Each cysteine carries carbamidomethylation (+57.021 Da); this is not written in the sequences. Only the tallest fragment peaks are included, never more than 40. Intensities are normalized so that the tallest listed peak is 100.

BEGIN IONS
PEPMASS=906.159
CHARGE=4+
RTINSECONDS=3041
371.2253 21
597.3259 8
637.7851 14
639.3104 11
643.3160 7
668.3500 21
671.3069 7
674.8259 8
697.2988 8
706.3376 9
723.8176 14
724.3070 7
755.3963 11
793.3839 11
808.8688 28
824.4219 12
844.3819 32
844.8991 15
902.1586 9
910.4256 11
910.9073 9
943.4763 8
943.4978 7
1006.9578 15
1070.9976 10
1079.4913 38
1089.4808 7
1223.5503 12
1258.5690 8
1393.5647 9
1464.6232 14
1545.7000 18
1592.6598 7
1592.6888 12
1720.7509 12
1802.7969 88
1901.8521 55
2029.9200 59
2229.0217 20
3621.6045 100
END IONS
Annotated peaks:
ion	m/z
y7	943.4763
y10++	637.7851
y12++	723.8176
y13	1545.7000
y14++	808.8688
y15++	844.3819
y16	1802.7969
y17	1901.8521
y18	2029.9200
y19++	1079.4913
y20	2229.0217
y23++	1258.5690
b3	371.2253
b5	597.3259
b6	668.3500
b7	755.3963
b13++	697.2988
b14	1464.6232
b15	1592.6888
b16	1720.7509
b17++	910.4256
y18-NH3++	1006.9578
y19-NH3++	1070.9976
b8-H3PO4	824.4219
b14-NH3++	724.3070
precursor	3621.6045
Sequences that fit:
* KIEPEASS[+79.9663]PSASEAQQVDAAVGDTDDNRYTSFR (90%)
* KIEPEASSPS[+79.9663]ASEAQQVDAAVGDTDDNRYTSFR (10%)
Mods: phosphorylation on S8
Elemental formula: C147H230N43O62P
Calculated monoisotopic mass: 3620.5904 Da
Explained intensity: 83%
Bonds covered: 16 of 32
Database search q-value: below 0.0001
Precursor neutral mass: 3620.607 Da
Order not shown by the fragments: K1-E3, P4-E5, S8-S10, A11-E13, G22-D23, T24-D26, N27-R33

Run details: Conditions of this sample: organism: Hordeum vulgare; strain: Golden Promise; material: embryo; extract: phosphopeptide enrichment (HAMMOC, titania). Enzyme: trypsin. Instrument used: TripleTOF 5600.